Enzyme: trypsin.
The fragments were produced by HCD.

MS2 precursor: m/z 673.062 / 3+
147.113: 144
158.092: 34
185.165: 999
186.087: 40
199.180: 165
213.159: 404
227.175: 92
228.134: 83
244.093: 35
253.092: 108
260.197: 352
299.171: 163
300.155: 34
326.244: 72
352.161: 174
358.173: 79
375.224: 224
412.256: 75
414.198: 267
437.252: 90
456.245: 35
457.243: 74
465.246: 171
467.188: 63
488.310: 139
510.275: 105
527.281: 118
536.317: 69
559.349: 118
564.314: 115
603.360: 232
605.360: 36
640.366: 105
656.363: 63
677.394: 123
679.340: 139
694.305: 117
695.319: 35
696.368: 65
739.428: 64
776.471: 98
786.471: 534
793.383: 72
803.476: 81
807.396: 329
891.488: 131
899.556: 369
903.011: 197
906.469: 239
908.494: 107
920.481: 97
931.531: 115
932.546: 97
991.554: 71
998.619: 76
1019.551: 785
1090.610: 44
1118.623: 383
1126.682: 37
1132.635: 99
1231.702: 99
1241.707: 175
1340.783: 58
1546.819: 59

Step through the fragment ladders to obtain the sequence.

The precursor is at m/z 673.062, its charge is 3+, and its neutral mass is 2016.164 Da.

y ladder from the C-terminus, baseline water + proton = 19.018:
y1 147.113: +128.095 = K
y2 260.197: +113.084 = L/I
y3 375.224: +115.027 = D
y4 488.310: +113.086 = L/I
y5 559.349: +71.039 = A
y7 786.471: +227.122 = a gap that could be A + R, or L/I + N, or Q + V
y8 899.556: +113.085 = L/I
y9 998.619: +99.063 = V
y10 1126.682: +128.063 = Q
y11 1241.707: +115.025 = D
y12 1340.783: +99.076 = V
Whole peptide (MH+) minus the last y ion: 676.39 = an unresolved gap

The b-ion series, read from the N-terminus, with a start of 1.007 (one proton):
b2 213.159: +212.152 = a gap that could be L/I + V
b3 326.244: +113.085 = L/I
b? 677.394: +351.150 = an unresolved gap
b? 776.471: +99.077 = V
b? 891.488: +115.017 = D
b? 1019.551: +128.063 = Q
b? 1118.623: +99.072 = V
b? 1231.702: +113.079 = L/I

The steps fix <gap 212.152>L<gap 351.150>VDQVL<gap 227.122>ALDLK, where a mass stands for residues that they leave open. Mass does not tell L from I, so L stands for either.

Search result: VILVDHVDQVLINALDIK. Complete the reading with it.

The gap of 212.152 is VI, calculated 212.152.
The gap of 351.150 is VDH, calculated 351.154.
The gap of 227.122 is IN, calculated 227.127.
Its calculated mass is 2016.162 Da, and the precursor gives 2016.164.

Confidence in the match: firm, 99%
Fragment ions: y1 at 147.113 | internal NA-CO at 158.092 | a2 at 185.165 | internal NA at 186.087 | internal IL-CO at 199.180 | b2 at 213.159 | internal IL at 227.175 | internal QV at 228.134 | internal DQ at 244.093 | internal DH at 253.092 | y2 at 260.197 | internal INA at 299.171 | internal ALD at 300.155 | b3 at 326.244 | internal VDH at 352.161 | y3 at 375.224 | internal LINA at 412.256 | internal NALD at 414.198 | internal DQVL at 456.245 | internal LVDH at 465.246 | internal DHVD at 467.188 | y4 at 488.310 | b9^2+ at 510.275 | y5 at 559.349 | y6-NH3 at 656.363 | b6 at 677.394 | y13^2+ at 739.428 | b7 at 776.471 | y7 at 786.471 | b8 at 891.488 | y8 at 899.556 | y16^2+ at 903.011 | a9 at 991.554 | y9 at 998.619 | b9 at 1019.551 | b10 at 1118.623 | y10 at 1126.682 | b11 at 1231.702 | y11 at 1241.707 | y12 at 1340.783